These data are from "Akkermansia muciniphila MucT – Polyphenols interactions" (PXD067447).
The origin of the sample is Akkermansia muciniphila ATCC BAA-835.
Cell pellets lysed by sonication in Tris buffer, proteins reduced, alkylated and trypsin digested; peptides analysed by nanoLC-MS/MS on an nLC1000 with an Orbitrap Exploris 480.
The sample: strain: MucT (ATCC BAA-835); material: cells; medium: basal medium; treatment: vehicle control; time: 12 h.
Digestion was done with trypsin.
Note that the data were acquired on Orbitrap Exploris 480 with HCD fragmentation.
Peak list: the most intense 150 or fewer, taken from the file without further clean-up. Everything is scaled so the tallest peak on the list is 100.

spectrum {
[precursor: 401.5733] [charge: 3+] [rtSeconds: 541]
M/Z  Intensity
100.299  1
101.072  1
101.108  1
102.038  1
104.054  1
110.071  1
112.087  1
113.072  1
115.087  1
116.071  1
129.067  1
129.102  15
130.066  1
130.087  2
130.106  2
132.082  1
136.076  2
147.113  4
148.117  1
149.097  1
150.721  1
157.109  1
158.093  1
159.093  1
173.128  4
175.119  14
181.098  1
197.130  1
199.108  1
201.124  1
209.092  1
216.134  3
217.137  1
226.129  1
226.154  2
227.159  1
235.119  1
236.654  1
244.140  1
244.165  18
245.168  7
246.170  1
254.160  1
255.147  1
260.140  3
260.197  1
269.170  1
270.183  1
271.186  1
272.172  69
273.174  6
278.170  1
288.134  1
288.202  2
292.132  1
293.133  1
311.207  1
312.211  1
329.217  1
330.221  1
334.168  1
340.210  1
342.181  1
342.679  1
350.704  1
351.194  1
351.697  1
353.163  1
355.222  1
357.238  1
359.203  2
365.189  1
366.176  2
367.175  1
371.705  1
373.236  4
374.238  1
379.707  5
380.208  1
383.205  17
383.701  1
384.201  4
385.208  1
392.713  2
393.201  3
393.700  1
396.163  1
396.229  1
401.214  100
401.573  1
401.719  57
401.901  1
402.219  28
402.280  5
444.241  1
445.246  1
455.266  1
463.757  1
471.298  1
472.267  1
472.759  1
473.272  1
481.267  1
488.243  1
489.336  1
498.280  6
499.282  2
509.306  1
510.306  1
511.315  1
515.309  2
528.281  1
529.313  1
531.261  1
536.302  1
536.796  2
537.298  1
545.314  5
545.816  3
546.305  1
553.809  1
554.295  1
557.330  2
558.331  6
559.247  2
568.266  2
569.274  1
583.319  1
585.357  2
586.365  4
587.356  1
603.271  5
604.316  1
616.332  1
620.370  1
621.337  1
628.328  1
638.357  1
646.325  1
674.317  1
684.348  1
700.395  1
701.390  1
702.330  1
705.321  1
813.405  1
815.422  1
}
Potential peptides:
#1 LGRQQMTKLK | 0.90
Theoretical neutral mass: 1201.6965 Da
Precursor mass error: +1.3 ppm
Share of listed intensity explained: 8%
Backbone bonds with an ion: 6 of 9
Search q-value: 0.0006
Source protein: Large ribosomal subunit protein uL13 (rplM, B2URH4)
Residues: 114-123
Species: Akkermansia muciniphila
Precursor neutral mass: 1201.698 Da
Matched peaks: 147.113 is y_1; 260.197 is y_2; 489.336 is y_4; 545.314 is y_9(2+); 455.266 is b_4; 815.422 is b_7; 472.267 is b_8(2+); 129.102 is y_1-H2O; 130.087 is y_1-NH3; 536.302 is y_9-H2O(2+); 536.796 is y_9-NH3(2+); 401.573 is parent(3+); 101.072 is Q immonium; 101.108 is K immonium; 104.054 is M immonium; 112.087 is R-NH3 immonium; 130.106 is y_1-H2O isotope; 148.117 is y_1 isotope; 537.298 is y_9-NH3(2+) isotope; 545.816 is y_9(2+) isotope